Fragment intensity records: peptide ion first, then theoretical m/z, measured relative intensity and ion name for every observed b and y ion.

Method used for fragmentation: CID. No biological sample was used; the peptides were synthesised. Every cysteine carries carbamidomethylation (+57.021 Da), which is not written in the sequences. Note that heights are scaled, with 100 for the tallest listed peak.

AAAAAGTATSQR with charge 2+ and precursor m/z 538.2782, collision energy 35
214.119 | 10 (b3)
285.156 | 27 (b4)
303.178 | 8 (y2)
332.175 | 1 (y6 2+)
356.193 | 38 (b5)
390.210 | 16 (y3)
413.214 | 9 (b6)
431.723 | 19 (y9 2+)
467.241 | 42 (y10 2+)
491.257 | 28 (y4)
502.760 | 12 (y11 2+)
514.262 | 21 (b7)
562.294 | 40 (y5)
585.299 | 10 (b8)
663.342 | 18 (y6)
686.347 | 11 (b9)
720.363 | 100 (y7)
773.379 | 10 (b10)
791.401 | 49 (y8)
862.438 | 10 (y9)
901.437 | 6 (b11)
933.475 | 2 (y10)
1004.512 | 1 (y11)

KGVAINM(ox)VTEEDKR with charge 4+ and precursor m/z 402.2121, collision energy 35
140.085 | 1 (y3 3+)
143.100 | 1 (b3 2+)
152.111 | 1 (y2 2+)
175.119 | 4 (y1)
178.618 | 1 (b4 2+)
183.099 | 1 (y4 3+)
186.124 | 1 (b2)
209.624 | 3 (y3 2+)
226.114 | 1 (y5 3+)
235.160 | 4 (b5 2+)
259.796 | 2 (y6 3+)
274.145 | 2 (y4 2+)
285.192 | 3 (b3)
292.182 | 4 (b6 2+)
292.819 | 4 (y7 3+)
303.214 | 4 (y2)
338.667 | 4 (y5 2+)
341.831 | 10 (y8 3+)
356.229 | 29 (b4)
365.699 | 46 (b7 2+)
379.845 | 51 (y9 3+)
389.190 | 100 (y6 2+)
415.234 | 7 (b8 2+)
417.540 | 4 (y10 3+)
418.241 | 1 (y3)
438.725 | 50 (y7 2+)
441.219 | 3 (y11 3+)
465.758 | 1 (b9 2+)
469.313 | 26 (b5)
474.242 | 2 (y12 3+)
477.910 | 4 (b13 3+)
493.249 | 7 (y13 3+)
512.242 | 30 (y8 2+)
530.279 | 2 (b10 2+)
547.283 | 2 (y4)
569.264 | 28 (y9 2+)
583.356 | 7 (b6)
594.800 | 1 (b11 2+)
625.806 | 1 (y10 2+)
652.314 | 1 (b12 2+)
661.324 | 1 (y11 2+)
676.326 | 1 (y5)
716.361 | 1 (b13 2+)
730.392 | 4 (b7)
739.369 | 1 (y13 2+)
777.374 | 1 (y6)
829.460 | 1 (b8)
876.442 | 1 (y7)
930.508 | 1 (b9)

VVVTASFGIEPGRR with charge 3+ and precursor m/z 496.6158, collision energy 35
166.114 | 1 (y2 2+)
175.119 | 1 (y1)
194.624 | 1 (y3 2+)
199.144 | 7 (b2)
243.151 | 1 (y4 2+)
298.213 | 1 (b3)
307.672 | 1 (y5 2+)
331.220 | 1 (y2)
364.214 | 1 (y6 2+)
388.242 | 1 (y3)
392.725 | 1 (y7 2+)
399.260 | 1 (b4)
466.259 | 1 (y8 2+)
470.297 | 1 (b5)
485.294 | 1 (y4)
509.775 | 2 (y9 2+)
545.294 | 4 (y10 2+)
557.329 | 1 (b6)
595.817 | 8 (y11 2+)
614.337 | 1 (y5)
645.352 | 100 (y12 2+)
657.364 | 1 (b13 2+)
694.886 | 3 (y13 2+)
704.398 | 1 (b7)
727.421 | 1 (y6)
761.419 | 1 (b8)
784.442 | 1 (y7)
874.503 | 1 (b9)
931.511 | 1 (y8)
1003.546 | 1 (b10)
1018.543 | 1 (y9)

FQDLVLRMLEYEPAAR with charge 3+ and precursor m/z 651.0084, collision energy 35
207.627 | 1 (y4 2+)
246.156 | 1 (y2)
272.148 | 1 (y5 2+)
276.134 | 8 (b2)
317.193 | 1 (y3)
353.680 | 2 (y6 2+)
391.161 | 5 (b3)
414.246 | 38 (y4)
418.201 | 1 (y7 2+)
436.753 | 2 (b7 2+)
474.743 | 2 (y8 2+)
502.273 | 5 (b8 2+)
504.245 | 4 (b4)
540.263 | 5 (y9 2+)
543.289 | 10 (y5)
558.815 | 8 (b9 2+)
603.314 | 4 (b5)
618.314 | 12 (y10 2+)
623.337 | 15 (b10 2+)
674.856 | 23 (y11 2+)
704.868 | 10 (b11 2+)
706.352 | 23 (y6)
716.398 | 4 (b6)
724.390 | 14 (y12 2+)
769.390 | 30 (b12 2+)
780.932 | 14 (y13 2+)
835.394 | 21 (y7)
838.445 | 100 (y14 2+)
853.435 | 3 (b14 2+)
872.499 | 3 (b7)
888.953 | 1 (b15 2+)
902.475 | 4 (y15 2+)
948.479 | 2 (y8)
1003.539 | 3 (b8)
1079.519 | 1 (y9)
1116.623 | 3 (b9)
1235.620 | 1 (y10)
1245.666 | 3 (b10)
1408.729 | 1 (b11)
1537.772 | 1 (b12)

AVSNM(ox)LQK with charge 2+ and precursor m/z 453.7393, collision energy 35
147.113 | 9 (y1)
171.113 | 18 (b2)
258.145 | 6 (b3)
268.149 | 1 (y4 2+)
275.171 | 4 (y2)
325.171 | 1 (y5 2+)
368.687 | 31 (y6 2+)
372.188 | 2 (b4)
388.255 | 10 (y3)
418.221 | 5 (y7 2+)
519.223 | 3 (b5)
535.291 | 8 (y4)
632.307 | 4 (b6)
649.334 | 9 (y5)
736.366 | 100 (y6)
760.366 | 25 (b7)
835.434 | 1 (y7)

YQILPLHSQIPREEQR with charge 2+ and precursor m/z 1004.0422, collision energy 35
292.129 | 17 (b2)
303.178 | 23 (y2)
405.213 | 31 (b3)
432.220 | 12 (y3)
518.297 | 5 (b4)
528.283 | 1 (y8 2+)
540.795 | 2 (b9 2+)
561.263 | 11 (y4)
597.338 | 3 (b10 2+)
615.350 | 6 (b5)
640.329 | 10 (y10 2+)
717.364 | 4 (y5)
723.914 | 9 (b12 2+)
728.434 | 17 (b6)
745.397 | 100 (y12 2+)
788.436 | 6 (b13 2+)
801.939 | 25 (y13 2+)
814.417 | 33 (y6)
852.957 | 8 (b14 2+)
858.481 | 33 (y14 2+)
865.493 | 19 (b7)
916.986 | 17 (b15 2+)
922.510 | 11 (y15 2+)
927.501 | 13 (y7)
952.525 | 9 (b8)
1055.559 | 4 (y8)
1080.584 | 15 (b9)
1142.591 | 20 (y9)
1193.668 | 34 (b10)
1279.650 | 5 (y10)
1290.720 | 1 (b11)
1392.734 | 2 (y11)
1446.822 | 13 (b12)
1489.787 | 30 (y12)
1575.864 | 21 (b13)
1602.871 | 1 (y13)
1704.907 | 78 (b14)
1715.955 | 2 (y14)
1832.965 | 22 (b15)

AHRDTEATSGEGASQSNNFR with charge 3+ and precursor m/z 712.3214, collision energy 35
209.103 | 1 (b2)
291.143 | 1 (b5 2+)
319.156 | 1 (y5 2+)
322.187 | 10 (y2)
355.664 | 3 (b6 2+)
365.204 | 1 (b3)
383.186 | 3 (y6 2+)
391.183 | 3 (b7 2+)
426.702 | 5 (y7 2+)
436.230 | 11 (y3)
441.707 | 11 (b8 2+)
480.231 | 4 (b4)
485.223 | 5 (b9 2+)
490.731 | 8 (y9 2+)
550.273 | 20 (y4)
555.252 | 7 (y10 2+)
578.255 | 57 (b11 2+)
581.279 | 9 (b5)
583.763 | 9 (y11 2+)
606.766 | 43 (b12 2+)
627.279 | 11 (y12 2+)
637.305 | 45 (y5)
642.284 | 100 (b13 2+)
677.803 | 2 (y13 2+)
685.800 | 63 (b14 2+)
749.829 | 60 (b15 2+)
765.364 | 24 (y6)
781.359 | 12 (b7)
793.346 | 24 (b16 2+)
828.366 | 4 (y16 2+)
850.367 | 15 (b17 2+)
852.396 | 49 (y7)
882.406 | 6 (b8)
907.388 | 29 (b18 2+)
923.433 | 9 (y8)
963.930 | 13 (y18 2+)
969.438 | 4 (b9)
980.454 | 38 (y9)
980.923 | 38 (b19 2+)
1026.460 | 7 (b10)
1032.460 | 1 (y19 2+)
1109.497 | 3 (y10)
1155.503 | 9 (b11)
1166.518 | 6 (y11)
1212.524 | 3 (b12)
1253.551 | 3 (y12)
1283.561 | 4 (b13)
1354.598 | 1 (y13)
1370.593 | 1 (b14)

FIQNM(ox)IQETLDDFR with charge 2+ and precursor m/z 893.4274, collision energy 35
261.160 | 1 (b2)
322.187 | 47 (y2)
389.218 | 10 (b3)
437.214 | 23 (y3)
448.211 | 1 (y7 2+)
503.261 | 8 (b4)
552.241 | 52 (y4)
568.783 | 1 (y9 2+)
642.300 | 1 (y10 2+)
650.297 | 21 (b5)
665.325 | 40 (y5)
699.322 | 13 (y11 2+)
763.351 | 100 (y12 2+)
763.381 | 100 (b6)
766.373 | 71 (y6)
819.893 | 8 (y13 2+)
895.416 | 2 (y7)
1020.482 | 26 (b8)
1023.474 | 85 (y8)
1121.530 | 17 (b9)
1136.558 | 51 (y9)
1234.614 | 17 (b10)
1283.594 | 17 (y10)
1349.641 | 14 (b11)
1397.637 | 59 (y11)
1464.667 | 15 (b12)
1525.695 | 7 (y12)
1611.736 | 7 (b13)

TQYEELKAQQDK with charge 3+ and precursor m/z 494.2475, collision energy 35
147.113 | 1 (y1)
230.114 | 19 (b2)
262.140 | 1 (y2)
295.151 | 1 (y5 2+)
359.198 | 2 (y6 2+)
390.198 | 1 (y3)
393.177 | 2 (b3)
415.740 | 14 (y7 2+)
446.724 | 1 (b7 2+)
480.261 | 3 (y8 2+)
482.243 | 1 (b8 2+)
518.257 | 1 (y4)
522.219 | 1 (b4)
544.783 | 7 (y9 2+)
546.272 | 1 (b9 2+)
589.294 | 4 (y5)
610.301 | 1 (b10 2+)
626.314 | 100 (y10 2+)
651.262 | 2 (b5)
667.815 | 1 (b11 2+)
690.344 | 6 (y11 2+)
717.389 | 1 (y6)
764.346 | 1 (b6)
830.473 | 1 (y7)
892.441 | 1 (b7)
959.516 | 1 (y8)
963.478 | 1 (b8)
1091.537 | 1 (b9)

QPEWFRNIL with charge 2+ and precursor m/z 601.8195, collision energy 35
226.119 | 2 (b2)
245.186 | 8 (y2)
258.169 | 1 (y4 2+)
355.161 | 4 (b3)
359.229 | 5 (y3)
422.709 | 1 (b6 2+)
424.742 | 7 (y6 2+)
479.730 | 5 (b7 2+)
489.264 | 10 (y7 2+)
515.330 | 78 (y4)
536.272 | 49 (b8 2+)
537.790 | 9 (y8 2+)
541.241 | 3 (b4)
662.398 | 100 (y5)
688.309 | 1 (b5)
844.410 | 2 (b6)
848.478 | 28 (y6)
958.453 | 3 (b7)
977.520 | 13 (y7)
1071.537 | 1 (b8)
1074.573 | 1 (y8)